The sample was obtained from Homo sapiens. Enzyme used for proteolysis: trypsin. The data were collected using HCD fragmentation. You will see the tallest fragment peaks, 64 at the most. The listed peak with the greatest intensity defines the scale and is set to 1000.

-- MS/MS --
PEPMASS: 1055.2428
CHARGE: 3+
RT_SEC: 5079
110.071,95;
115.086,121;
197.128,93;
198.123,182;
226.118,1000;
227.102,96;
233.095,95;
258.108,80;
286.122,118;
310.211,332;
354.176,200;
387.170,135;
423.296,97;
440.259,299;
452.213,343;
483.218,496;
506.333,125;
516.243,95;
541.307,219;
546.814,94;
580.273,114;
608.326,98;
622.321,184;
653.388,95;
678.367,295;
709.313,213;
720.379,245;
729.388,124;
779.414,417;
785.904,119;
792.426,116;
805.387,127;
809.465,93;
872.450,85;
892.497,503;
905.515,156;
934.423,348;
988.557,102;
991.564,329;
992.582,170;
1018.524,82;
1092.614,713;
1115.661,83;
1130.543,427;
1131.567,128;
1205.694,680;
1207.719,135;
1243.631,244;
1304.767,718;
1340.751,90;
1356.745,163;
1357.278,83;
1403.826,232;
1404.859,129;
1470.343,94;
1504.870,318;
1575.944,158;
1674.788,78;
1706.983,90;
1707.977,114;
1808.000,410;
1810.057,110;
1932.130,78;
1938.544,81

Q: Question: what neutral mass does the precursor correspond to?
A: The m/z less the proton mass (1.00728), all multiplied by 3, is 3162.707 Da.

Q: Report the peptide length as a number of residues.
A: The peptide is 29 residues long.

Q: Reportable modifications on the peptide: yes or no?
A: No modifications to list.

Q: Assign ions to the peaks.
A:
y4	440.259
y5 +T	541.307
y6 +H	678.367
y7 +T	779.414
y8 +L	892.497
y9 +V	991.564
y10 +T	1092.614
y10++	546.814
y11 +L	1205.694
y12 +V	1304.767
y13 +V	1403.826
y14 +T	1504.870
y17 +TMA	1808.000
y21++	1115.661
y25++	1356.745
b2 +PQ	226.118
b4 +PE	452.213
b7 +PQQ	805.387
b8 +E	934.423
b10 +PV	1130.543
b11 +L	1243.631
a2	198.123
int(PV)	197.128
int(PE)	227.102
int(TM)	233.095
int(QE)	258.108
int(PVL)	310.211
int(PQQ)	354.176
int(PVLI)	423.296
int(EPQQ)	483.218
int(PEPQQ)	580.273
int(PEPQQE)	709.313
imm(H)	110.071

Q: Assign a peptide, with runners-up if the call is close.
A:
1. PQPEPQQEPVLITMATVVLTVLTHTPAPR | 99%

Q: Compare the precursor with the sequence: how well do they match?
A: Theory gives m/z 1055.2443; the error is then -1.4 ppm.

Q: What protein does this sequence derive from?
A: Tapasin (TAPBP, O15533), residues 141 to 169.